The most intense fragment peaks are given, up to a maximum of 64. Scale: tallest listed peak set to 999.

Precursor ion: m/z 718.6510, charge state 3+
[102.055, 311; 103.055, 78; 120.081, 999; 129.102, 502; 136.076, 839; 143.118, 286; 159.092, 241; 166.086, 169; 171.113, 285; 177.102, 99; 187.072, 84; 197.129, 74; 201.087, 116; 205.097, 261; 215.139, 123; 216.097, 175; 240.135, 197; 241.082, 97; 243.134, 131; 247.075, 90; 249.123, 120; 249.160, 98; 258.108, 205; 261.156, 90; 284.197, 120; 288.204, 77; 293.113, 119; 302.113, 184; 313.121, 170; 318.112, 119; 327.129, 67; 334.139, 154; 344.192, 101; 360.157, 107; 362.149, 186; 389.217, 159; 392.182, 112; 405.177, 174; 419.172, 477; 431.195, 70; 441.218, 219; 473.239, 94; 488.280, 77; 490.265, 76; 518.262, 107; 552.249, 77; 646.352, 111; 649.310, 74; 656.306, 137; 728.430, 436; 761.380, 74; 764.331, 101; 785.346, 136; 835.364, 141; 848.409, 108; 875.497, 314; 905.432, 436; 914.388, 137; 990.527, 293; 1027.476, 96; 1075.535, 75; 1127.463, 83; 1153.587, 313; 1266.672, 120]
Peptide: FGEALMDAYELEESQKM(+15.99)F
Reliability: high, 99%
Close rivals: none found
Mods: oxidation on M17 | Monoisotopic mass: 2152.9333 Da | Share of listed intensity explained: 45% | Backbone bonds with an ion: 14 of 17 | Measured neutral mass: 2152.931 Da
Identified fragments:
m/z 166.086: y1
m/z 313.121: y2
m/z 441.218: y3
m/z 656.306: y5
m/z 785.346: y6
m/z 914.388: y7
m/z 1027.476: y8
m/z 205.097: b2
m/z 334.139: b3
m/z 405.177: b4
m/z 518.262: b5
m/z 649.310: b6
m/z 764.331: b7
m/z 835.364: b8
m/z 1127.463: b10
m/z 249.123: y2-CH4SO
m/z 552.249: y4-NH3
m/z 177.102: a2
m/z 490.265: a5
m/z 258.108: GEA internal
m/z 318.112: MDA internal
m/z 344.192: SQK internal
m/z 360.157: LMD internal
m/z 431.195: ALMD internal
m/z 473.239: ESQK internal
m/z 102.055: Imm-E
m/z 120.081: Imm-F
m/z 136.076: Imm-Y

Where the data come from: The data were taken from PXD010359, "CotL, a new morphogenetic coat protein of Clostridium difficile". Sample source (organism): Clostridioides difficile 630. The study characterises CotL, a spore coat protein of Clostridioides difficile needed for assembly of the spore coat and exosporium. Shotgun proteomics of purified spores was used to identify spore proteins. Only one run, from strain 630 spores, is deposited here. Experimental condition: strain: 630; material: spores; extract: total spore proteins, urea 8 M. Protease: trypsin. The spectra come from Q Exactive HF, and fragmentation was by HCD.